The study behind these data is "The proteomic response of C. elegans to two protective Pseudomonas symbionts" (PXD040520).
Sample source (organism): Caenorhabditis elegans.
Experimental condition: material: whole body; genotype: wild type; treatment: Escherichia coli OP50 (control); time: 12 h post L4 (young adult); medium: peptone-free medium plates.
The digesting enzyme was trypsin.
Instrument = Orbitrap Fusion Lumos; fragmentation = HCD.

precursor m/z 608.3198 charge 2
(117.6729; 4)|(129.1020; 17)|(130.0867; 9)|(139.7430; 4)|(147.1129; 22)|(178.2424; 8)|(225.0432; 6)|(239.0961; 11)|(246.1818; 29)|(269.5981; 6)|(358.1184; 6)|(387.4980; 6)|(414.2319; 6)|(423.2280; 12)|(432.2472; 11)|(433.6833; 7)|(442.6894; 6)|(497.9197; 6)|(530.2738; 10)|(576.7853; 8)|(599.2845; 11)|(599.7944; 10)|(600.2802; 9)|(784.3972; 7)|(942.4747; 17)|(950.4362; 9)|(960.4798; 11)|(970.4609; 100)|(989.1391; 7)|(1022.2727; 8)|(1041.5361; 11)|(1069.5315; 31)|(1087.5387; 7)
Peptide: GVVDRQEGEVK
P(correct): 99%
Modified residues: none | Formula: C50H86N16O19 | Mass error: -0.4 ppm | Share of listed intensity explained: 68% | Backbone bonds with an ion: 6 of 10 | Neutral mass: 1214.625 Da
Peak labels:
- b9, 970.4609
- b10, 1069.5315
- y2, 246.1818
- y1, 147.1129
- a2, 129.1020
- y8-H2O, 942.4747
- y7++, 423.2280
- y9-H2O, 1041.5361
- y4, 432.2472
- y8, 960.4798
- y9++, 530.2738
- y1-NH3, 130.0867
- b7, 784.3972
- y4-H2O, 414.2319